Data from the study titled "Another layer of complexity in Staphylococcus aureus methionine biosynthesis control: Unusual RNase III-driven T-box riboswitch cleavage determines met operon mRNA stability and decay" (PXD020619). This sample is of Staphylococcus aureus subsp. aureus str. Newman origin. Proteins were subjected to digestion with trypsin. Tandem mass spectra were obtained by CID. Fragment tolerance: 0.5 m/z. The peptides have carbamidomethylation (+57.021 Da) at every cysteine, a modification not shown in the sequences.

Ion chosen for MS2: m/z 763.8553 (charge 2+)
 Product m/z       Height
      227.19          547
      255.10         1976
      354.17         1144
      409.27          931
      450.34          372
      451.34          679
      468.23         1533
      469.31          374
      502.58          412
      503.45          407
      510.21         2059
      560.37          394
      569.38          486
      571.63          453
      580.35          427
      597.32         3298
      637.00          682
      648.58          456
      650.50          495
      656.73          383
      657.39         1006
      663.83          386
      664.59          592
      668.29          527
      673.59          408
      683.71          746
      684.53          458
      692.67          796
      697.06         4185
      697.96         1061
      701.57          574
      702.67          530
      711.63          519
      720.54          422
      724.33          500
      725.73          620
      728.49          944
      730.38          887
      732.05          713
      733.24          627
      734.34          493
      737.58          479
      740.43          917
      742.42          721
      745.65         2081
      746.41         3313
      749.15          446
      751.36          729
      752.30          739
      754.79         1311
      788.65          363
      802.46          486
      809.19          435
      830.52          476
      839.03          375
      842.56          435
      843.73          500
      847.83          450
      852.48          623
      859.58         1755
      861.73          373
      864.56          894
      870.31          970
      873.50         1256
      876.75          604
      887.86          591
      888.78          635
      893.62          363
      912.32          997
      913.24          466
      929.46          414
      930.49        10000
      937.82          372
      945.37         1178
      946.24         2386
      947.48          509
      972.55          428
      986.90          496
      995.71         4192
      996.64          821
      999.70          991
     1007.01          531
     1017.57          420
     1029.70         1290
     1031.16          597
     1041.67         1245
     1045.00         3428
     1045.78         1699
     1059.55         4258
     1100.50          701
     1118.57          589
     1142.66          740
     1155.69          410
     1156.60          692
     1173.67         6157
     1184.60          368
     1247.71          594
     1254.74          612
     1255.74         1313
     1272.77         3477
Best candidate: [Delta:H(2)C(2)]-LDVNEGDTFTFDK
P(correct): 0.65
Fragment assignments: 227.19 [a2+]; 255.10 [b2+]; 354.17 [b3+]; 409.27 [y3+]; 450.34 [b4-H2O+]; 451.34 [b4-NH3+]; 468.23 [b4+]; 469.31 [b4+ isotope]; 510.21 [y4+]; 569.38 [a5+]; 580.35 [b5-NH3+]; 597.32 [b5+]; 657.39 [y5+]; 740.43 [y6-H2O+]; 751.36 [b7-H2O+]; 752.30 [b7-NH3+]; 754.79 [p-H2O++]; 852.48 [b8-H2O+]; 870.31 [b8+]; 873.50 [y7+]; 930.49 [y8+]; 999.70 [b9-H2O+]; 1017.57 [b9+]; 1059.55 [y9+]; 1100.50 [b10-H2O+]; 1118.57 [b10+]; 1156.60 [y10-NH3+]; 1173.67 [y10+]; 1247.71 [b11-H2O+]; 1255.74 [y11-NH3+]; 1272.77 [y11+]